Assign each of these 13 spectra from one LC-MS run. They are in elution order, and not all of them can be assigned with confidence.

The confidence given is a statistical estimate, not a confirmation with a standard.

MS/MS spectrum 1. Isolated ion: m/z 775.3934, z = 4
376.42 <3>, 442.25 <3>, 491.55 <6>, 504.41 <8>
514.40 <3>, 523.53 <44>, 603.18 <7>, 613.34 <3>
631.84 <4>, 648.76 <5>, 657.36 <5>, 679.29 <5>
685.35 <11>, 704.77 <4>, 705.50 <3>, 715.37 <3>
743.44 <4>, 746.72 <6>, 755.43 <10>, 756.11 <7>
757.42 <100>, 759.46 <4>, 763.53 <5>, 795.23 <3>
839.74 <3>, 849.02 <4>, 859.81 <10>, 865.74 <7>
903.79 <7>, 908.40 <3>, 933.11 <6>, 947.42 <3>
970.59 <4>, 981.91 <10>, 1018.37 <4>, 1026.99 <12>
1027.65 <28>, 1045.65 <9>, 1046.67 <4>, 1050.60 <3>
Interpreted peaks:
y1 +K[TMT6plex]: 376.42
y2 +Q: 504.41
y7: 1045.65
y7++: 523.53
b13++: 755.43
b18++: 1026.99
b18+++: 685.35
b5-H2O: 715.37
b23-H2O+++ or b23-NH3+++: 859.81
y7 isotope: 1046.67
ID: [TMT6plex]-AHHTGSTASSEITPAQSC[Carbamidomethyl]PPM[Oxidation]TVQK[TMT6plex] isolated at M+1
ID confidence: 0.98
Mods: a TMT 6/10/11-plex tag on the N-terminus, carbamidomethylation on C18, oxidation on M21 and a TMT 6/10/11-plex tag on K25
Bond coverage: 4 of 24
Protein: S phase cyclin A-associated protein in the endoplasmic reticulum (SCAPER, Q9BY12)
Organism: Homo sapiens
Measured neutral mass: 3097.544 Da (M+1 peak)

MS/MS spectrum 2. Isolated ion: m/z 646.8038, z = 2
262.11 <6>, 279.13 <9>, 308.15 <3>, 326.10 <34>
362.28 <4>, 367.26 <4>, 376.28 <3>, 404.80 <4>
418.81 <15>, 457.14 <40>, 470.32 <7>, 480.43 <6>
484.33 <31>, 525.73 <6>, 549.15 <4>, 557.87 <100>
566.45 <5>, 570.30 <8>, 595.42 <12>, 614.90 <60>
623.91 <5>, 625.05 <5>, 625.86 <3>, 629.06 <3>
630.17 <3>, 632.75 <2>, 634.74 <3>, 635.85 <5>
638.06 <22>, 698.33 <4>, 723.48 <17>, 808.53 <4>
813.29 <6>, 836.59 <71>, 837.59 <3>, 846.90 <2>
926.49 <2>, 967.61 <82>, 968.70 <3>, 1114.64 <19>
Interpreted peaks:
y2 +M[Oxidation]C[Carbamidomethyl]: 326.10
y3 +M: 457.14
y4 +I: 570.30
y5 +Q: 698.33
y6 +D: 813.29
y7 +L: 926.49
b1 +[TMT6plex]-H: 367.26
b2 +L: 480.43
b3 +D: 595.42
b4 +Q: 723.48
b4++: 362.28
b5 +I: 836.59
b5++: 418.81
b6 +M: 967.61
b6++: 484.33
b7 +M[Oxidation]: 1114.64
b7++: 557.87
y2-H2O: 308.15
a5: 808.53
precursor-H2O++: 638.06
b5 isotope: 837.59
b6 isotope: 968.70
ID: [TMT6plex]-HLDQIMM[Oxidation]C[Carbamidomethyl]
ID confidence: 0.99
Mods: a TMT 6/10/11-plex tag on the N-terminus, oxidation on M7 and carbamidomethylation on C8
Bond coverage: 7 of 7
Protein: Retinoblastoma-associated protein (RB1, P06400)
Organism: Homo sapiens
Measured neutral mass: 1291.593 Da

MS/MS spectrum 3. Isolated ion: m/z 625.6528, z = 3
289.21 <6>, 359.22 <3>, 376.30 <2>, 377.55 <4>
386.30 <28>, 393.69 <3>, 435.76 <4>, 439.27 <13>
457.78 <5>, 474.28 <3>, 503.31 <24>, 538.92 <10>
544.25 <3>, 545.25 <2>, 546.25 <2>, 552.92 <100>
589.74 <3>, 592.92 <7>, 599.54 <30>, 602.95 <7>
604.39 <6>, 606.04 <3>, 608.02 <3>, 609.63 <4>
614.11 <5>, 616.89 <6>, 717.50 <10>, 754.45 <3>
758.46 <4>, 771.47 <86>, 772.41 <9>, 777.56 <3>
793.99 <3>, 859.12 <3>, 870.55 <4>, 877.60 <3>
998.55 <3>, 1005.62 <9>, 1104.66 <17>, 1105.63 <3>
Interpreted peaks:
y2 +NR: 289.21
y5 +N[Deamidated]AA: 546.25
y7 +PQ: 771.47
y7++: 386.30
y8 +V: 870.55
y8++: 435.76
y9 +Q: 998.55
b3 +[TMT6plex]-ITC[Carbamidomethyl]: 604.39
b4 +L: 717.50
b5 +C[Carbamidomethyl]: 877.60
b5++: 439.27
b6 +Q: 1005.62
b6++: 503.31
b7 +V: 1104.66
b7++: 552.92
b12++: 793.99
y7-NH3: 754.45
y7 isotope: 772.41
b7 isotope: 1105.63
ID: [TMT6plex]-ITC[Carbamidomethyl]LC[Carbamidomethyl]QVPQN[Deamidated]AANR
ID confidence: 0.60
Not ruled out: [TMT6plex]-ITC[Carbamidomethyl]LC[Carbamidomethyl]QVPQ[Deamidated]NAANR - 0.35
Positional isomers that this scan does not fully resolve.
Protein: Alanine--tRNA ligase, cytoplasmic (AARS1, P49588)
Organism: Homo sapiens
Measured neutral mass: 1873.937 Da

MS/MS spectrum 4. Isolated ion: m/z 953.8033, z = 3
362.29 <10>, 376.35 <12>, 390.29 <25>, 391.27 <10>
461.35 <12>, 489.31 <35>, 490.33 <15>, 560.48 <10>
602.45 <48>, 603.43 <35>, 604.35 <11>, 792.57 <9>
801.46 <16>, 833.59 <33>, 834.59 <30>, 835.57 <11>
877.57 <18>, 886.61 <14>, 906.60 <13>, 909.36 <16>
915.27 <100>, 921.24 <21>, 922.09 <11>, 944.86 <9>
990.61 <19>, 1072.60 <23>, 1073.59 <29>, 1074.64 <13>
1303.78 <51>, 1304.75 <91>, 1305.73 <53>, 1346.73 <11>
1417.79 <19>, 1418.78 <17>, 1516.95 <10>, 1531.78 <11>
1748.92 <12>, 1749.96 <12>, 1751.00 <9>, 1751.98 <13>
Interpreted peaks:
y1 +K[TMT6plex]: 376.35
y6: 792.57
y8 +PT: 990.61
b8: 1072.60
y3-NH3: 560.48
b15-H3PO4++: 886.61
b13++ or y21+++: 801.46
precursor-H3PO4+++: 921.24
ID: [TMT6plex]-DLSNVSNIHSSFATS[Phospho]PTGASNSK[TMT6plex]
ID confidence: 0.55
Measured neutral mass: 2858.388 Da

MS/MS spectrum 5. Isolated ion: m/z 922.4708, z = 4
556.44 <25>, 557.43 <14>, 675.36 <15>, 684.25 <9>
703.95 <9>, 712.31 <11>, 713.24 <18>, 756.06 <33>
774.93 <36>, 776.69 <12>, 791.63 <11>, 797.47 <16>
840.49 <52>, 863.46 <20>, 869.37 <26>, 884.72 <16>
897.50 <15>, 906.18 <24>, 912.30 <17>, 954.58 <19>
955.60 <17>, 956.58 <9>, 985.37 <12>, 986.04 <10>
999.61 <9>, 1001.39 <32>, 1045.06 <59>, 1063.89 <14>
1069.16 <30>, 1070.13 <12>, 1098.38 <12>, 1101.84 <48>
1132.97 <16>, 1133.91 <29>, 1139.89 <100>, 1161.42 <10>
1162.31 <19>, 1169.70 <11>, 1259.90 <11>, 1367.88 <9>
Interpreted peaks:
y5: 556.44
y8 +PLM: 897.50
y9 +G: 954.58
y11 +SQ: 1169.70
b19+++: 675.36
b22++ +IQG: 1161.42
ID: [TMT6plex]-GM[Oxidation]QGPPHPHGIQGGPGSQGIQGPVSQGPLMGLNPR isolated at M+1
ID confidence: 0.25
Not ruled out: [TMT6plex]-GM[Oxidation]Q[Deamidated]GPPHPHGIQGGPGSQGIQGPVSQGPLMGLNPR - 0.15; [TMT6plex]-GM[Oxidation]QGPPHPHGIQ[Deamidated]GGPGSQGIQGPVSQGPLMGLNPR - 0.15; [TMT6plex]-GM[Oxidation]QGPPHPHGIQGGPGSQ[Deamidated]GIQGPVSQGPLMGLNPR - 0.15
Measured neutral mass: 3685.854 Da (M+1 peak)

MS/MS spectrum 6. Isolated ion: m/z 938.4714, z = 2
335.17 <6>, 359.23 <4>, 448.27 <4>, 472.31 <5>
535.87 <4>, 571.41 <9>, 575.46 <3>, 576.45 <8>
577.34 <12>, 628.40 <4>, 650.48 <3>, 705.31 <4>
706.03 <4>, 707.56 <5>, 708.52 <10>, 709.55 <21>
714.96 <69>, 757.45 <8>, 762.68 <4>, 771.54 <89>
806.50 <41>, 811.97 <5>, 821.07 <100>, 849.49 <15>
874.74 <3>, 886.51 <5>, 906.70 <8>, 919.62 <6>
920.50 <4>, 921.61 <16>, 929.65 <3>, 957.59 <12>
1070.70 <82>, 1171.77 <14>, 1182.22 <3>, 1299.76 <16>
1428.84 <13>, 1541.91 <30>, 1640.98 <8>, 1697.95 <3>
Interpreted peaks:
y3 +VGC[Carbamidomethyl]: 335.17
y4 +I: 448.27
y5 +E: 577.34
y6 +Q: 705.31
y7 +T: 806.50
y8 +I: 919.62
b5: 757.45
b6 +E: 886.51
b7 +A: 957.59
b8 +I: 1070.70
b9 +T: 1171.77
b10 +Q: 1299.76
b11 +E: 1428.84
b12 +I: 1541.91
b13 +V: 1640.98
b14 +G: 1697.95
y8 isotope: 920.50
ID: [TMT6plex]-QLGDNEAITQEIVGC[Carbamidomethyl]
ID confidence: 0.99
Mods: a TMT 6/10/11-plex tag on the N-terminus and carbamidomethylation on C15
Bond coverage: 10 of 14
Protein: Vacuolar protein sorting-associated protein VTA1 homolog (VTA1, Q9NP79)
Organism: Homo sapiens
Measured neutral mass: 1874.928 Da

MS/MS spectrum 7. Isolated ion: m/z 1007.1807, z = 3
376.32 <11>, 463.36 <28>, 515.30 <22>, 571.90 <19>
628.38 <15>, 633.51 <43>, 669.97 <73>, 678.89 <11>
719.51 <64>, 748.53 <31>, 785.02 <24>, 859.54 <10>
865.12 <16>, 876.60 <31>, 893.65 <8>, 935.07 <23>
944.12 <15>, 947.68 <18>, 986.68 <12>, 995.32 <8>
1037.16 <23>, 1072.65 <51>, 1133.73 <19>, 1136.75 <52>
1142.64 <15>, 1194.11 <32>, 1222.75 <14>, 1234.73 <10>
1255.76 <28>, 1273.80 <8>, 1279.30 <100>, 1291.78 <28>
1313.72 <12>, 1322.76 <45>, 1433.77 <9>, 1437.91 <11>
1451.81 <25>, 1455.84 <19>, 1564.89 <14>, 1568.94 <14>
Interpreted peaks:
y1 +K[TMT6plex]: 376.32
y2 +S: 463.36
y4 +GL: 633.51
y5 +D: 748.53
y6 +Q: 876.60
y7 +A: 947.68
y9 +EG: 1133.73
y10 +T: 1234.73
y11 +G: 1291.78
y12 +C[Carbamidomethyl]: 1451.81
y13 +L: 1564.89
b7++: 515.30
b8 +I: 1142.64
b8++: 571.90
b9 +I: 1255.76
b9++: 628.38
b10++ +T: 678.89
b11 +V: 1455.84
b12 +L: 1568.94
b12++: 785.02
b13++ +C[Carbamidomethyl]: 865.12
b14++ +G: 893.65
b15++ +T: 944.12
b17++ +EG: 1037.16
b18++ +A: 1072.65
b19++ +Q: 1136.75
b20++ +D: 1194.11
b21++ +G: 1222.75
b22++ +L: 1279.30
b23++ +S: 1322.76
y6-NH3: 859.54
y8-H2O: 986.68
y11-H2O: 1273.80
y12-H2O: 1433.77
b11-H2O: 1437.91
b15-H2O++: 935.07
b23-H2O++: 1313.72
ID: [TMT6plex]-HSQC[Carbamidomethyl]SEAIITVLC[Carbamidomethyl]GTEGAQDGLSK[TMT6plex]
ID confidence: 0.99
Mods: a TMT 6/10/11-plex tag on the N-terminus, carbamidomethylation on C4, carbamidomethylation on C13 and a TMT 6/10/11-plex tag on K24
Bond coverage: 16 of 23
Protein: CDK5 regulatory subunit-associated protein 2 (CDK5RAP2, Q96SN8)
Organism: Homo sapiens
Measured neutral mass: 3018.520 Da

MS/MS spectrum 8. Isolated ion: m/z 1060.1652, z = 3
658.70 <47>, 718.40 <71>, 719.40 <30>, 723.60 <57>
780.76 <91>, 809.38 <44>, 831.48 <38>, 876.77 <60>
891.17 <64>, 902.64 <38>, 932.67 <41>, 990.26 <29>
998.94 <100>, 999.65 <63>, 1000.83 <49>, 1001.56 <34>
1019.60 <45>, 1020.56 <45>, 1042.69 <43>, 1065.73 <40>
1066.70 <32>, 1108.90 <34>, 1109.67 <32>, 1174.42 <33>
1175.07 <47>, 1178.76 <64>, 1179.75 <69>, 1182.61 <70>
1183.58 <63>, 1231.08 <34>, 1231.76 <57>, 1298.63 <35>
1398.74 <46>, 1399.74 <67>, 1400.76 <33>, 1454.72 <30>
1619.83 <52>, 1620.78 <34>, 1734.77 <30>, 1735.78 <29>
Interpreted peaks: none made
ID: no confident match
Measured neutral mass: 3177.474 Da

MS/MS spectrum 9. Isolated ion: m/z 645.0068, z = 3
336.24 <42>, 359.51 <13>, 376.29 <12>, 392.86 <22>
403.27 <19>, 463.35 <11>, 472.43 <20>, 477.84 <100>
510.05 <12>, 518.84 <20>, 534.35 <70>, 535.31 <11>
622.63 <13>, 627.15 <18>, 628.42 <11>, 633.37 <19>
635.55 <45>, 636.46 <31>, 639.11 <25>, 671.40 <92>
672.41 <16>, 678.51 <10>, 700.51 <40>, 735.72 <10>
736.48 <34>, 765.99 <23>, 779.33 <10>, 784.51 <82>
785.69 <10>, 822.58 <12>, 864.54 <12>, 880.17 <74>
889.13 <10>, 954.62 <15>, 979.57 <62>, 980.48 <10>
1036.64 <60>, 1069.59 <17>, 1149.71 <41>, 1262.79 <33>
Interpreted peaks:
y3 +LDR: 403.27
y4 +M: 534.35
y5 +H: 671.40
y5++: 336.24
y6 +L: 784.51
y6++: 392.86
y8 +GI: 954.62
y8++: 477.84
y9 +N[Deamidated]: 1069.59
b2 +[TMT6plex]-EL: 472.43
b3 +Y: 635.55
b4 +T: 736.48
b5 +Q: 864.54
b6 +N[Deamidated]: 979.57
b7 +G: 1036.64
b7++: 518.84
b8 +I: 1149.71
b9 +L: 1262.79
b10++ +H: 700.51
b11++ +M: 765.99
b12++ +L: 822.58
b13++ +D: 880.17
b7-H2O++: 510.05
precursor-H2O+++: 639.11
y5 isotope: 672.41
y6 isotope: 785.69
b6 isotope: 980.48
ID: [TMT6plex]-ELYTQN[Deamidated]GILHMLDR
ID confidence: 0.99
Mods: a TMT 6/10/11-plex tag on the N-terminus and deamidation on N6
Bond coverage: 12 of 13
Protein: RNA polymerase II subunit A C-terminal domain phosphatase SSU72 (SSU72, Q9NP77)
Organism: Homo sapiens
Measured neutral mass: 1931.999 Da

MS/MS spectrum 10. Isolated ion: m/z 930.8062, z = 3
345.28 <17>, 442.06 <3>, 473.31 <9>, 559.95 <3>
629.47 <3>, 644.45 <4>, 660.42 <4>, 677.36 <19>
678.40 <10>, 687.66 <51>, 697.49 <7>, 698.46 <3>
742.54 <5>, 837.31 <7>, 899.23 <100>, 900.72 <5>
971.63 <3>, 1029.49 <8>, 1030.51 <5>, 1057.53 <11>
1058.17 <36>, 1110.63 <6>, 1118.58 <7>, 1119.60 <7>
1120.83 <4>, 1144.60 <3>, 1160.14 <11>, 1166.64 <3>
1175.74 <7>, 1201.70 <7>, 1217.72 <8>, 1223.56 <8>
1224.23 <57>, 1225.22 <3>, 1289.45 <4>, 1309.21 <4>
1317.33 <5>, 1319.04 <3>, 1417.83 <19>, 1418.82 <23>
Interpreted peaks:
y3 +GLR: 345.28
y6 +GC[Carbamidomethyl]N[Deamidated]: 677.36
y12++: 687.66
b2 +[TMT6plex]-QD: 473.31
b4 +VG: 629.47
b5 +I: 742.54
b8 +SAA: 971.63
b12: 1417.83
b18++: 1057.53
b21++ +GC[Carbamidomethyl]N[Deamidated]: 1223.56
y6-NH3: 660.42
y6 isotope: 678.40
ID: [TMT6plex]-QDVGISAAFLADVRPQTDGC[Carbamidomethyl]N[Deamidated]GLR
ID confidence: 0.85
Mods: a TMT 6/10/11-plex tag on the N-terminus, carbamidomethylation on C20 and deamidation on N21
Bond coverage: 7 of 23
Protein: General transcription factor IIH subunit 1 (GTF2H1, P32780)
Organism: Homo sapiens
Measured neutral mass: 2789.397 Da

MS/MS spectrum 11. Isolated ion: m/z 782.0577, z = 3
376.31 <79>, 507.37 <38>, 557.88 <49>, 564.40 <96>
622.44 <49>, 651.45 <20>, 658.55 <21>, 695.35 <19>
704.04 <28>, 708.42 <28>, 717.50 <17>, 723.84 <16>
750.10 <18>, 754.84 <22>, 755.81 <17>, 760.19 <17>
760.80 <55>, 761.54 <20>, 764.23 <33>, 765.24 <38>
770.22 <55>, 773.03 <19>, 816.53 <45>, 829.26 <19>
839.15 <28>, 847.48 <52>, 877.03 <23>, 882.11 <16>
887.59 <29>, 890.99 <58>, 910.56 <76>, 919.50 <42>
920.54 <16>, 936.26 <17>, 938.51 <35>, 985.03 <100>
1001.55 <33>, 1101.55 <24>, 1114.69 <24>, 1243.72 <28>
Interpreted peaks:
y1 +K[TMT6plex]: 376.31
y2 +M: 507.37
y3 +G: 564.40
y4 +S: 651.45
y5 +G: 708.42
y7 +DD: 938.51
y8 +Y: 1101.55
y12++: 765.24
b4: 717.50
b5 +V: 816.53
b6 +A: 887.59
b7 +N: 1001.55
b8 +L: 1114.69
b8++: 557.88
b9 +Q[Deamidated]: 1243.72
b9++: 622.44
b10++ +Y: 704.04
b11++ +D: 761.54
b13++ +DG: 847.48
b14++ +S: 890.99
b15++ +G: 919.50
b16++ +M: 985.03
b14-H2O++: 882.11
b15-H2O++: 910.56
ID: [TMT6plex]-MQEVVANLQ[Deamidated]YDDGSGMK[TMT6plex]
ID confidence: 0.95
Mods: a TMT 6/10/11-plex tag on the N-terminus, deamidation on Q9 and a TMT 6/10/11-plex tag on K17
Bond coverage: 13 of 16
Protein: DNA damage-binding protein 1 (DDB1, Q16531)
Organism: Homo sapiens
Measured neutral mass: 2343.151 Da

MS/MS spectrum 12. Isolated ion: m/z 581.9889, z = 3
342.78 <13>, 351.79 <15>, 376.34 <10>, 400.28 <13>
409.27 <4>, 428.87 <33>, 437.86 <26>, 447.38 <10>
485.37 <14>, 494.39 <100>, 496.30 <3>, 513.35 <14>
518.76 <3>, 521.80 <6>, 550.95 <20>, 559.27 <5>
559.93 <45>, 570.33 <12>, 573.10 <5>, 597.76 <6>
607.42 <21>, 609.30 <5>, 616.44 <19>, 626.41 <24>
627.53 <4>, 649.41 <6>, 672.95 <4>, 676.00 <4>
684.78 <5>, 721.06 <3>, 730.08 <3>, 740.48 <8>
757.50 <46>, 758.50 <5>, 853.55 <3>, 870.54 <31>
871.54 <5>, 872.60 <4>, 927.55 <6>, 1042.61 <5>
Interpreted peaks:
y1 +K[TMT6plex]: 376.34
y2 +A: 447.38
y5++ +PGT: 351.79
y6++ +D: 409.27
y7++ +G: 437.86
y8++ +L: 494.39
y9++ +M: 559.93
y10++ +L: 616.44
y11++ +L: 672.95
y12++ +N: 730.08
b4: 400.28
b5 +L: 513.35
b6 +L: 626.41
b7 +M: 757.50
b8 +L: 870.54
b9 +G: 927.55
b10 +D: 1042.61
b10++: 521.80
b11++ +P: 570.33
b13++ +GT: 649.41
y7-H2O++: 428.87
y9-H2O++: 550.95
y10-H2O++: 607.42
y12-H2O++: 721.06
b5-NH3: 496.30
b6-NH3: 609.30
b7-NH3: 740.48
b8-NH3: 853.55
b14-H2O++: 676.00
a5 or y8-H2O++: 485.37
b6 isotope: 627.53
b7 isotope: 758.50
b8 isotope: 871.54
ID: GDINLLMLGDPGTAK[TMT6plex]
ID confidence: 0.99
Mods: a TMT 6/10/11-plex tag on K15
Bond coverage: 11 of 14
Protein: DNA replication licensing factor MCM5 (MCM5, P33992)
Organism: Homo sapiens
Measured neutral mass: 1742.945 Da

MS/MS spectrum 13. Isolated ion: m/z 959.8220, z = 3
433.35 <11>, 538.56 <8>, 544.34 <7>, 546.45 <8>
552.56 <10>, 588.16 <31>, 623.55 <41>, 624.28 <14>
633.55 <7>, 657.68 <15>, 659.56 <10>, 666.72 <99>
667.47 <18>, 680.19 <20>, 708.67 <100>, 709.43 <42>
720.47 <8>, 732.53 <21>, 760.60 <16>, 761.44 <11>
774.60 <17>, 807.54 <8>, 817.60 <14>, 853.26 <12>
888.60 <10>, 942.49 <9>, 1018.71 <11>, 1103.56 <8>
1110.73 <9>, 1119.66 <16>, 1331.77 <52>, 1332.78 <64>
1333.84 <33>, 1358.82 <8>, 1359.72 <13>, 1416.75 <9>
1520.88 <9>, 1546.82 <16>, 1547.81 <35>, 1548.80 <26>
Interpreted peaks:
y2 +GK[TMT6plex]: 433.35
y3 +L: 546.45
y4 +S: 633.55
y5 +S: 720.47
y6 +S: 807.54
y9 +GPG: 1018.71
y10 +T: 1119.66
y12 +PD: 1331.77
y12++: 666.72
y14++ +GM: 760.60
b9: 1103.56
b9++: 552.56
b11++ +AA: 623.55
b12 +L: 1358.82
b13++ +G: 708.67
b14 +M: 1546.82
b4-H3PO4: 544.34
b4-H2O: 624.28
b13-H3PO4++: 659.56
ID: [TMT6plex]-GS[Phospho]STPPGPIAALGMPDTGPGSSSLGK[TMT6plex]
ID confidence: 0.35
Not ruled out: [TMT6plex]-GSST[Phospho]PPGPIAALGMPDTGPGSSSLGK[TMT6plex] - 0.25; [TMT6plex]-GSS[Phospho]TPPGPIAALGMPDTGPGSSSLGK[TMT6plex] - 0.20
Positional isomers that this scan does not fully resolve.
Protein: FYVE, RhoGEF and PH domain-containing protein 3 (FGD3, Q5JSP0)
Organism: Homo sapiens
Measured neutral mass: 2876.444 Da

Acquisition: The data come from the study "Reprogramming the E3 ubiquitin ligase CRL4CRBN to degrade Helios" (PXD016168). Derived from Homo sapiens. Recorded for this sample: run type: fraction series; strain: Jurkat; material: cells; health: T-cell acute lymphoblastic leukemia cell line; time: 4 hours; tmt channels: vehicle (DMSO) x3, ALV1 1 µM, ALV2 1 µM; fraction: 20. Cleavage enzyme: trypsin. Peptides were fragmented with CID and the spectra were recorded on Orbitrap Fusion Lumos. Expect fragment mass errors of up to 0.5 m/z.